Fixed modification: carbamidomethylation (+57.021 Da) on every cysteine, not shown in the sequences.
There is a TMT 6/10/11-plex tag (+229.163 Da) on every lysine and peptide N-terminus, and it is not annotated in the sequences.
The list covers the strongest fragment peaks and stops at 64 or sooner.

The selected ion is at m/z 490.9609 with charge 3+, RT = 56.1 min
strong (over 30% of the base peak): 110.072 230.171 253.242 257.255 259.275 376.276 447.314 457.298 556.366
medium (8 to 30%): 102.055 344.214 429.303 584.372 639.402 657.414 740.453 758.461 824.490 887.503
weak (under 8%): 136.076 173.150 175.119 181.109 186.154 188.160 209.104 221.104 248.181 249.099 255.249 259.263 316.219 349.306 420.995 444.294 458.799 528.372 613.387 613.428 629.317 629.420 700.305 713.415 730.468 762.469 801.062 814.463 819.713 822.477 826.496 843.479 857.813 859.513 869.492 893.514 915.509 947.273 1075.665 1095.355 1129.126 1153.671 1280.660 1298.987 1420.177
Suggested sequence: NLVTTEHAK
Confidence: 99%
Next best: none found
Modified residues: only the fixed ones
Molecular formula: C59[13C]8H113N15[15N]2O19
Monoisotopic mass: 1469.8608 Da
Precursor error: +0.1 ppm
Matched intensity: 55%
Backbone bonds with an ion: 8 of 8
Source protein: NAD-dependent deacetylase sirtuin 2 (MGAL_10B079629, A0A8B6DKI7)
Location: 72-80
Organism: Mytilus galloprovincialis
Residues the ladder does not order: none
Identified fragments: E immonium = 102.06, H immonium = 110.07, int(HA-CO) = 181.11, int(HA) = 209.10, tag ion = 230.17, a1 = 316.22, b1 = 344.21, y1 = 376.28, a2 = 429.30, y2 = 447.31, b2 = 457.30, a3 = 528.37, b3 = 556.37, y3 = 584.37, a4 = 629.42, b4-H2O = 639.40, b4 = 657.41, y4 = 713.42, a5 = 730.47, b5-H2O = 740.45, b5 = 758.46, y5 = 814.46, a6 = 859.51, b6-H2O = 869.49, b6 = 887.50, y6 = 915.51

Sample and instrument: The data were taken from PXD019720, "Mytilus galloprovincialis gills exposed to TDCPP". The sample was taken from Mytilus galloprovincialis. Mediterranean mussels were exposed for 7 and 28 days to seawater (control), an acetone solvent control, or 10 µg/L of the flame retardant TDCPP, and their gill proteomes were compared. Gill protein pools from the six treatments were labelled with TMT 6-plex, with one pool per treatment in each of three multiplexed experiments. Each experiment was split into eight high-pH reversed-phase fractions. Conditions of this sample: run type: fraction series; material: gills; mixed conditions: control, solvent control (acetone) and TDCPP 10 µg/L at 7 and 28 days; extract: high pH reversed-phase peptide fraction; fraction: fraction 5. Peptides were produced with trypsin as the protease. The measurements were made on LTQ Orbitrap Elite.